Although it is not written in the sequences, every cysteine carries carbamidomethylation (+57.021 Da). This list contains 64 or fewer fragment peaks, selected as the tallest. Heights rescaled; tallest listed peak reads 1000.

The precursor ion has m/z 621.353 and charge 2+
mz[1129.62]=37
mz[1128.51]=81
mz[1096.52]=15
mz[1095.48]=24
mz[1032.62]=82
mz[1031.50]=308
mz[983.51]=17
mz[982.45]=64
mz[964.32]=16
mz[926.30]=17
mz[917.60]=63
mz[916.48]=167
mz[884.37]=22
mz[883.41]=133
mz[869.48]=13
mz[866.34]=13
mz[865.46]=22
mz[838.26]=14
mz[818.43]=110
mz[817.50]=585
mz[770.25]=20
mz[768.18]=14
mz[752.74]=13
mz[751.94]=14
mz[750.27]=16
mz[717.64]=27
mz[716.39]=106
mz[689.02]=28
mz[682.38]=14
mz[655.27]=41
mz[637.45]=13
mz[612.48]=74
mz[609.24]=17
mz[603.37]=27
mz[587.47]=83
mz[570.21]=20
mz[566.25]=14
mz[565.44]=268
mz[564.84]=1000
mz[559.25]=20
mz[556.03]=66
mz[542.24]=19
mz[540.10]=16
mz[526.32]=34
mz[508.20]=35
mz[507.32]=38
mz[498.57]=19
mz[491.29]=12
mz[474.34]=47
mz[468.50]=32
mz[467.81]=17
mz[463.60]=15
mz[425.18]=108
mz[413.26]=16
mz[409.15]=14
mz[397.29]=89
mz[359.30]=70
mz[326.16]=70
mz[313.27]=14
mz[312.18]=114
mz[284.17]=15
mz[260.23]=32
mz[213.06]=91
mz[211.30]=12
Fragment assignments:
564.84 → y10(2+)
817.50 → y7
1031.50 → y9
916.48 → y8
883.41 → b8
818.43 → y7+i
425.18 → b4
716.39 → y6
397.29 → a4
587.47 → y5
1032.62 → y9+i
1128.51 → y10
612.48 → parent-H2O(2+)
326.16 → b3
359.30 → y3
982.45 → b9
917.60 → y8+i
474.34 → y4
655.27 → b6
507.32 → y9-H2O(2+)
1129.62 → y10+i
526.32 → b5
260.23 → y2
1095.48 → b10
865.46 → b8-H2O
884.37 → b8+i
983.51 → b9+i
1096.52 → b10+i
866.34 → b8-H2O+i
Assignment: LPDVTELDVLK, probability 0.99
Modified residues: none; Calculated mass: 1240.6915 Da; Share of listed intensity explained: 76%; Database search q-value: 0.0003; Stretches of unproven order: none

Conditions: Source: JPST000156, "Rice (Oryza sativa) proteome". The sample was obtained from Oryza sativa. The sample: material: undifferentiated cultured cells; extract: tryptic digest. The proteins underwent trypsin digestion. Measured on LTQ Orbitrap. MS2 resolution: low (0.5 m/z tolerance).